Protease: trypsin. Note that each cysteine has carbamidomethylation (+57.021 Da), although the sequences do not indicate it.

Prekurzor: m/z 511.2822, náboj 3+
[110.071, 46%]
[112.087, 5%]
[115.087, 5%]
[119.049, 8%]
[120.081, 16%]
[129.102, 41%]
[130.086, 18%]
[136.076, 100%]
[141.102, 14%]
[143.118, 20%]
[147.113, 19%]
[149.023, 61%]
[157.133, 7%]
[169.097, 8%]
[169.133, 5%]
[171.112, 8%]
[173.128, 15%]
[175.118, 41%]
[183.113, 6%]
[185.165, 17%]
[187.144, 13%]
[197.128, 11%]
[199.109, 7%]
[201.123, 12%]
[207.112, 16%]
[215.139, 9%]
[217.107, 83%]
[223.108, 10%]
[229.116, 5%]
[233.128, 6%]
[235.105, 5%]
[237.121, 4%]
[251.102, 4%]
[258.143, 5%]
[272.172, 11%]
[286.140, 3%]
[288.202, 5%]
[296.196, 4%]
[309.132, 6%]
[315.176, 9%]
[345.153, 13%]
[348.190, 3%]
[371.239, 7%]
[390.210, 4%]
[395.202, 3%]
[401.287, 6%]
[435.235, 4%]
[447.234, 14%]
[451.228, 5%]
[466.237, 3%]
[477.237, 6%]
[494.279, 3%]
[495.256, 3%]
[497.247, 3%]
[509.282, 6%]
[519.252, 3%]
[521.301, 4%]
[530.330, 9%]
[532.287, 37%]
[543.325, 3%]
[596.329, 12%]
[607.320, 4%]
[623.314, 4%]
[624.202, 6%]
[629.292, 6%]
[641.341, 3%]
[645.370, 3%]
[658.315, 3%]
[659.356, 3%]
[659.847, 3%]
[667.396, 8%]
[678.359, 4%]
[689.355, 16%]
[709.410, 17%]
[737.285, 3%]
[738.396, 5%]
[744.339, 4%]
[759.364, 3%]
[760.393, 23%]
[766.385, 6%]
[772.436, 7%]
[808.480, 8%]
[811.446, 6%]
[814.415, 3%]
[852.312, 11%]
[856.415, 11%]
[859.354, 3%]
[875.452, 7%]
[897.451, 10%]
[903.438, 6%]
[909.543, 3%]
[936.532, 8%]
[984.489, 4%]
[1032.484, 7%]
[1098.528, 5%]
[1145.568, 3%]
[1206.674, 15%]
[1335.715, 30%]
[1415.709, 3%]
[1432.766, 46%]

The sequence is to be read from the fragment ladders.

For precursor m/z 511.2822 and charge 3+: neutral mass 1530.825 Da.

Reading the y ions from the C-terminus, with water plus a proton (19.018) as the start:
y1 175.118: +156.100 = R
y2 288.202: +113.084 = L/I
y3 401.287: +113.085 = L/I
y4 530.330: +129.043 = E
y5 667.396: +137.066 = H
y(n) 936.532: +269.136 = a gap (residues unknown)
y(n) 1206.674: +270.142 = possibly N + R (order not shown)
y(n) 1335.715: +129.041 = E
y(n) 1432.766: +97.051 = P
The gap from the last y ion to the whole peptide (MH+) is 99.07, which corresponds to V

From these steps alone: VPE[gap 270.142][gap 269.136]HELLR. Each L may be isoleucine.

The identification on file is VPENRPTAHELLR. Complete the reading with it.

The gap of 270.142 is NR, calculated 270.144.
The gap of 269.136 is PTA, calculated 269.138.
Whole peptide: calculated 1530.827 Da, measured 1530.825.

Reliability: 99%
Marked peaks:
m/z 175.118: y1 +R
m/z 288.202: y2 +L
m/z 401.287: y3 +L
m/z 530.330: y4 +E
m/z 667.396: y5 +H
m/z 936.532: y8 +PTA
m/z 1206.674: y10 +NR
m/z 1335.715: y11 +E
m/z 1432.766: y12 +P
m/z 197.128: b2 +VP
m/z 659.356: y11-H2O 2+
m/z 659.847: y11-NH3 2+
m/z 169.133: a2
m/z 451.228: internal-AHEL
m/z 497.247: internal-PENR
m/z 110.071: imm(H)
m/z 112.087: imm(R-NH3)
Probably co-isolated: YASLNSHAGIEQSR/3 at m/z 511.59, with y3 390.210, y4 519.252, y6 689.355, y7 760.393, y8 897.451, y9 984.489, y10 1098.528